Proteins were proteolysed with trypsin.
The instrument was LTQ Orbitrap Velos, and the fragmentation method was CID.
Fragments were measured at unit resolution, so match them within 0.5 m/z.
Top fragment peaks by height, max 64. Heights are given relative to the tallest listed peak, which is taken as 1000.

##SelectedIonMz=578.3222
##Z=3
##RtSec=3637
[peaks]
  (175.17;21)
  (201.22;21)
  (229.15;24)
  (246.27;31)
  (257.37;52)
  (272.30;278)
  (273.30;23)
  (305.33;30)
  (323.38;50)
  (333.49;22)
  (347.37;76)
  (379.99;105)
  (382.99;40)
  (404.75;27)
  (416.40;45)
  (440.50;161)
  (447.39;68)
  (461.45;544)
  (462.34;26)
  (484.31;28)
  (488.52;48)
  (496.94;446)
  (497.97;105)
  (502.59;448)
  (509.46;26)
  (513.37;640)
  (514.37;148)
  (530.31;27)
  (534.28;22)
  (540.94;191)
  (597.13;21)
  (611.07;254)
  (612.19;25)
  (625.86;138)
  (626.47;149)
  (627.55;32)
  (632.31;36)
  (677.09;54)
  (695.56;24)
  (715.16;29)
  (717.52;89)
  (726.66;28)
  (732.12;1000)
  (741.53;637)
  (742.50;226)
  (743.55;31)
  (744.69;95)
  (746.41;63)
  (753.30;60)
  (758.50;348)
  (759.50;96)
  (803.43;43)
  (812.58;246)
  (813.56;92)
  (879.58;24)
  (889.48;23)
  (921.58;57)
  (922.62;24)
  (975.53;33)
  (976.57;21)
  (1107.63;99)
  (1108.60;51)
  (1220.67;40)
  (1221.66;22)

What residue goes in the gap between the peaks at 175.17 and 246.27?
A gap of 71.10 fits alanine (A), residue mass 71.04.

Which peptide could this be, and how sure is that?
(+42.01)-ADPK(+304.21)YADLPGIAR
P(correct): 99%

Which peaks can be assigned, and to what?
y1 at 175.17, a2 at 201.22, y2 at 246.27, y5^2 at 257.37, b4^2 at 379.99, y4 at 416.40, b5^2 at 461.45, b6^2 at 496.94, y11^3 at 502.59, y5 at 513.37, y5+i at 514.37, y12^3 at 540.94, b8^2 at 611.07, y6 at 626.47, y6+i at 627.55, y7 at 741.53, y7+i at 742.50, b11^2 at 744.69, b4 at 758.50, b4+i at 759.50, y8 at 812.58, y8+i at 813.56, b5 at 921.58, b5+i at 922.62, b7 at 1107.63, b7+i at 1108.60, b8 at 1220.67, b8+i at 1221.66